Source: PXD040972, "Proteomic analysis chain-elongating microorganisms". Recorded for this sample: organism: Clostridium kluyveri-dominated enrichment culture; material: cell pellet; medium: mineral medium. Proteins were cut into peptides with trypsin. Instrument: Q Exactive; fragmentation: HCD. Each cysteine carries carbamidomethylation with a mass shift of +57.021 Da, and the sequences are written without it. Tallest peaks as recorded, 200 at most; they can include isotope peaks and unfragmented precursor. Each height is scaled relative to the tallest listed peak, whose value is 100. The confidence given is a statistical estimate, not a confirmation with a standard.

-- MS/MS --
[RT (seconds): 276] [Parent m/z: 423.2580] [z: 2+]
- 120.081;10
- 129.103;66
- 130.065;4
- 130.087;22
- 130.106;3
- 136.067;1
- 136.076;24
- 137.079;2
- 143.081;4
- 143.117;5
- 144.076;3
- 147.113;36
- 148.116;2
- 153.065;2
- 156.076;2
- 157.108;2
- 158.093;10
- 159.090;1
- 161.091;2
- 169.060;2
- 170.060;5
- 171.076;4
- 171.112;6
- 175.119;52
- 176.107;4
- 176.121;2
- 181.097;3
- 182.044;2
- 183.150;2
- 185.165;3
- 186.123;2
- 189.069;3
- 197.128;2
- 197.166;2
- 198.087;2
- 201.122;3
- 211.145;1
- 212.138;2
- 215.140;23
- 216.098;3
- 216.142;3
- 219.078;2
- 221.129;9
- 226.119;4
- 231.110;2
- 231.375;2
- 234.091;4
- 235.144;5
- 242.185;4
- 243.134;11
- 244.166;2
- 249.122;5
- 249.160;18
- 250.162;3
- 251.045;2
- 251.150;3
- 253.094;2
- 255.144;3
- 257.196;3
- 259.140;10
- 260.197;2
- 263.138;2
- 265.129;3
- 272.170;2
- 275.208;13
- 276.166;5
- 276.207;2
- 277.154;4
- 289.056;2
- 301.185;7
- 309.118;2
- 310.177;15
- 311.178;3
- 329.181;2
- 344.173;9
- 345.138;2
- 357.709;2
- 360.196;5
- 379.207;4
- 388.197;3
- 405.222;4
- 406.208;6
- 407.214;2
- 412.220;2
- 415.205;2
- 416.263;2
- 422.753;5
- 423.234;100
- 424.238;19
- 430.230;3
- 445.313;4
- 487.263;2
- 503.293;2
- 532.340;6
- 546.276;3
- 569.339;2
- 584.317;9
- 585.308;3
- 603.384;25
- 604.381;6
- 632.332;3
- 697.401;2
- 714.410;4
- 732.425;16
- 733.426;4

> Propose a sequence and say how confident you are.
IEASGIKK
ID confidence: 98%
Also possible: none

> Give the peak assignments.
129.103 y1-H2O | 130.087 y1-NH3 | 130.106 y1-H2O M+1 | 147.113 y1 | 148.116 y1 M+1 | 198.087 internal-ASG-H2O | 215.140 a2 | 216.098 internal-ASG | 216.142 a2 M+1 | 243.134 b2 | 257.196 y2-H2O | 275.208 y2 | 329.181 internal-ASGI | 345.138 internal-EASG | 357.709 y7-H2O 2+ | 445.313 y4 | 603.384 y6 | 604.381 y6 M+1 | 714.410 y7-H2O | 732.425 y7 | 733.426 y7 M+1

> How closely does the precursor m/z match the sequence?
From the calculated m/z, 423.2582, an error of -0.4 ppm follows.

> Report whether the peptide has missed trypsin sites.
Missed cleavage count: 1; located after K7.

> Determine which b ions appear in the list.
b2.

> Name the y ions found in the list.
y1, y2, y4, y6 and y7.